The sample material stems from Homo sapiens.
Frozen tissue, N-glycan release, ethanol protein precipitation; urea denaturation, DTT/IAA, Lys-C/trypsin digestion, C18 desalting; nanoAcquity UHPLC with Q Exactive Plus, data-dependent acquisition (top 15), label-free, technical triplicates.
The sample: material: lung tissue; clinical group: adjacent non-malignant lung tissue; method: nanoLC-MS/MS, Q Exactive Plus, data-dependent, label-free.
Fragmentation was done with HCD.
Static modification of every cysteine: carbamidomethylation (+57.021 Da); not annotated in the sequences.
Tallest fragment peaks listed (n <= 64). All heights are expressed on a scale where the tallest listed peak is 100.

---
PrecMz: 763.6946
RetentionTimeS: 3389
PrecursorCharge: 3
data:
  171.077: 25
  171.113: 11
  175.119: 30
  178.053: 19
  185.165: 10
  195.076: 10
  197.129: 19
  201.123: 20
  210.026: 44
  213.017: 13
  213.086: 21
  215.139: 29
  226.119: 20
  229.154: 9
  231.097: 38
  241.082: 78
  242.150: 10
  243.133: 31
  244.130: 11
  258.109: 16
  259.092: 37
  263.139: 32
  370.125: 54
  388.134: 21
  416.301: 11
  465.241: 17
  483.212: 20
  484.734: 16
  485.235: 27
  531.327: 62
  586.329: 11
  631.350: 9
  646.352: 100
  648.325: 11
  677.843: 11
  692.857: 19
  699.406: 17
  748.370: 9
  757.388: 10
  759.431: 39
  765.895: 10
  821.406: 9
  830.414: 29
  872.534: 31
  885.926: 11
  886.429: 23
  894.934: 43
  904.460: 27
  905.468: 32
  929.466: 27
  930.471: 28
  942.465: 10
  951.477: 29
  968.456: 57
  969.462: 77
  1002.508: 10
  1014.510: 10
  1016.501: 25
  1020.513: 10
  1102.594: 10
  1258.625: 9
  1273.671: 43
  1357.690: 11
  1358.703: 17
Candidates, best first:
- EEELEEEQGNTELIN(deam)DRLK, 99%
Modified residues: deamidation on N15; Theoretical neutral mass: 2288.0656 Da; Error: -1.6 ppm; Bonds covered: 12 of 18; Stretches of unproven order: E7-Q8, G9-N10, T11-E12, R17-K19
Explained peaks:
y5: 646.352
b2-H2O: 241.082
y4: 531.327
b3-H2O: 370.125
y15 2+: 894.934
y11: 1273.671
y6: 759.431
a2: 231.097
b2: 259.092
int(EL): 243.133
y7: 872.534
int(EL-CO): 215.139
y14 2+: 830.414
y16 2+: 951.477
y15-NH3 2+: 886.429
b3: 388.134
b4-H2O: 483.212
y12-NH3 2+: 692.857
int(EQ): 258.109
y3: 416.301
y15-H2O 2+: 885.926
y13 2+: 765.895
y16-H2O 2+: 942.465
y13-NH3 2+: 757.388
y9: 1102.594
y14-H2O 2+: 821.406